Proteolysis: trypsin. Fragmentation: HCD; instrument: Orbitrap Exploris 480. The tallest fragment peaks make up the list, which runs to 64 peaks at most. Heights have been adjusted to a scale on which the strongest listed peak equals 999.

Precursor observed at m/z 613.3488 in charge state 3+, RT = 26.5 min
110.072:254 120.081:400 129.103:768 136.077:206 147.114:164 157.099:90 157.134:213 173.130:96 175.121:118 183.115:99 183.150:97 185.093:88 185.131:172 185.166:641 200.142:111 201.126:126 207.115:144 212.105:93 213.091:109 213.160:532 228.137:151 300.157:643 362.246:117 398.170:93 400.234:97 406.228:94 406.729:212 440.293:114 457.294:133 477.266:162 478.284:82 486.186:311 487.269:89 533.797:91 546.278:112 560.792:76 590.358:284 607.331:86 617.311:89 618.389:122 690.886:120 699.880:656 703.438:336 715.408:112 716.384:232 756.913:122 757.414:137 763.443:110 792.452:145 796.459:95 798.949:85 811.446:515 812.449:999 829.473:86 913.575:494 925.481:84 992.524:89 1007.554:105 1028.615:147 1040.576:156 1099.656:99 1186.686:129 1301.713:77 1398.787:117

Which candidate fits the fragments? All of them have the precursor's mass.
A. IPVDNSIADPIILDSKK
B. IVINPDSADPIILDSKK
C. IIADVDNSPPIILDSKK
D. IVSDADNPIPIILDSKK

The peptide is IVINPDSADPIILDSKK (B).

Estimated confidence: near certain
Peak labels: 129.103 = y1-H2O | 147.114 = y1 | 185.166 = a2 | 213.160 = b2 | 362.246 = y3 | 440.293 = b4 | 457.294 = y8²⁺ | 477.266 = y4 | 486.186 = internal PDSAD | 590.358 = y5 | 690.886 = y13-H2O²⁺ | 699.880 = y13²⁺ | 703.438 = y6 | 756.913 = y14²⁺ | 757.414 = y14²⁺ M+1 | 913.575 = y8 | 925.481 = b9 | 1028.615 = y9 | 1099.656 = y10 | 1186.686 = y11 | 1301.713 = y12 | 1398.787 = y13
Probably co-isolated: ALDLPNLSPGAR (2+, m/z 612.34): 175.121 = y1 | 185.131 = b2 | 300.157 = b3 | 400.234 = y4 | 487.269 = y5 | 811.446 = y8